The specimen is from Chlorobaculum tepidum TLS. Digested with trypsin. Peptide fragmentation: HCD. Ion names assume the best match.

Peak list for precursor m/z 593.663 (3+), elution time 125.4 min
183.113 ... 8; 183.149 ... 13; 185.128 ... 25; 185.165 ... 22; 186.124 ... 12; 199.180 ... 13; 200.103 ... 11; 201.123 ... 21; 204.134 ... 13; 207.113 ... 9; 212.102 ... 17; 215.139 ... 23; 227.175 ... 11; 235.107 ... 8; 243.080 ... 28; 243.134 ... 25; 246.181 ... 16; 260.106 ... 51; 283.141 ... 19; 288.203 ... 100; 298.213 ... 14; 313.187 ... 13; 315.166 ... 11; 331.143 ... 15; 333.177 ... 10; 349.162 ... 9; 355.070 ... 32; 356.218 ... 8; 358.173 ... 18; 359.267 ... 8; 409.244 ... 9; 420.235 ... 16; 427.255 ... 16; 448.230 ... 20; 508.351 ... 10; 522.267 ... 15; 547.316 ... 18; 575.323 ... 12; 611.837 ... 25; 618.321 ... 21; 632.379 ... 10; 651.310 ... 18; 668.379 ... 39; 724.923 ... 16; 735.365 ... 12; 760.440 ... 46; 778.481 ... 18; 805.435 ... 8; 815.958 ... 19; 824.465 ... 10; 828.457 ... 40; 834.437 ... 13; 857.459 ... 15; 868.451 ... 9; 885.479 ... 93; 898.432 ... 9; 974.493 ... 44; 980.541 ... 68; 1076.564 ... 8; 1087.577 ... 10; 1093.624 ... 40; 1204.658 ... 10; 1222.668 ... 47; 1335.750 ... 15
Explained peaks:
m/z 246.181: y2
m/z 359.267: y3
m/z 778.481: y6
m/z 980.541: y8
m/z 1093.624: y9
m/z 547.316: y9++
m/z 1222.668: y10
m/z 611.837: y10++
m/z 1335.750: y11
m/z 668.379: y11++
m/z 724.923: y12++
m/z 760.440: y13++
m/z 824.465: y14++
m/z 260.106: b2
m/z 331.143: b3
m/z 1204.658: y10-H2O
m/z 815.958: y14-NH3++
m/z 243.080: b2-NH3
m/z 868.451: b8-H2O
m/z 298.213: internal ALI
m/z 313.187: internal QAL
m/z 356.218: internal LIE
m/z 427.255: internal ALIE
Ranked matches:
* MQALIEISDKQYLVK	0.99
PTMs: none; Molecular formula: C80H135N19O24S; Intensity explained: 40%; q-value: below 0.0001; From protein: Large ribosomal subunit protein bL21 (rplU, Q8KCB8); Residues: 1-15; Species: Chlorobaculum tepidum; Neutral mass: 1777.967 Da; Order not shown by the fragments: S8-D9, K10-Y12, V14-K15